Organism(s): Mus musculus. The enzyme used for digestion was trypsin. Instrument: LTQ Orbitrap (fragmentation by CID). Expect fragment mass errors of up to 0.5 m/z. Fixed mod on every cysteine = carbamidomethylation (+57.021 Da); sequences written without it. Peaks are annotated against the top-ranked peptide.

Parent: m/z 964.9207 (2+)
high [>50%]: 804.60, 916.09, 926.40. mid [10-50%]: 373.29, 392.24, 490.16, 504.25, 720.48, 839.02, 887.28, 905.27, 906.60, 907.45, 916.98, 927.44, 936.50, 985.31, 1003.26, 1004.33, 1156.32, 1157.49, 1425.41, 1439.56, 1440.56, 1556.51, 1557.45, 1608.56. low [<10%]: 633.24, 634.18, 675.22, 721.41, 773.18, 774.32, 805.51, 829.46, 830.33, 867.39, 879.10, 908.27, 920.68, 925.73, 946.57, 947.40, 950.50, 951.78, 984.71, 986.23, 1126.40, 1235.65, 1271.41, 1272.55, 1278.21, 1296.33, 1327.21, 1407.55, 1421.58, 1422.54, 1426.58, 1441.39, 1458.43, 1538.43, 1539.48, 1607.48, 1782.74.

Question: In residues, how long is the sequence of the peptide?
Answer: The peptide is 18 residues long.

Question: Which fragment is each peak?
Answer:
- 373.29: y3+
- 504.25: y4+
- 633.24: y5+
- 829.46: y7+
- 926.40: y8+
- 1156.32: y10+
- 1271.41: y11+
- 1439.56: y13+
- 720.48: y13++
- 1607.48: y15+
- 804.60: y15++
- 936.50: y17++
- 490.16: b5+
- 773.18: b8+
- 1003.26: b10+
- 1296.33: b13+
- 1425.41: b14+
- 1556.51: b15+
- 1782.74: b17+
- 1421.58: y13-H2O+
- 1422.54: y13-NH3+
- 839.02: y16-H3PO4++
- 887.28: y17-H3PO4++
- 392.24: b5-H3PO4+
- 675.22: b8-H3PO4+
- 905.27: b10-H3PO4+
- 985.31: b10-H2O+
- 1407.55: b14-H2O+
- 1458.43: b15-H3PO4+
- 1538.43: b15-H2O+
- 916.09: prec-H3PO4++
- 774.32: b8+ 13C
- 927.44: y8+ 13C
- 986.23: b10-H2O+ 13C
- 1004.33: b10+ 13C
- 1157.49: y10+ 13C
- 1272.55: y11+ 13C
- 1426.58: b14+ 13C
- 1440.56: y13+ 13C
- 1557.45: b15+ 13C

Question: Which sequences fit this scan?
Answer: GPS[+79.9663]PAPADTEPPVEMPEK
Estimated confidence: 99%
Could also be: none

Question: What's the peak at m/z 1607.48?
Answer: The ion y15+ gives the peak at m/z 1607.48; it corresponds to the last 15 residues (PAPADTEPPVEMPEK), charge 1+.

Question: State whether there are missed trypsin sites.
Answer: No missed sites.

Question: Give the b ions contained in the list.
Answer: b5, b8, b10, b13, b14, b15 and b17.

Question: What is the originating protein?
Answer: Telomere length regulation protein TEL2 homolog (mKIAA0683, Q6ZQ70), residues 392 to 409.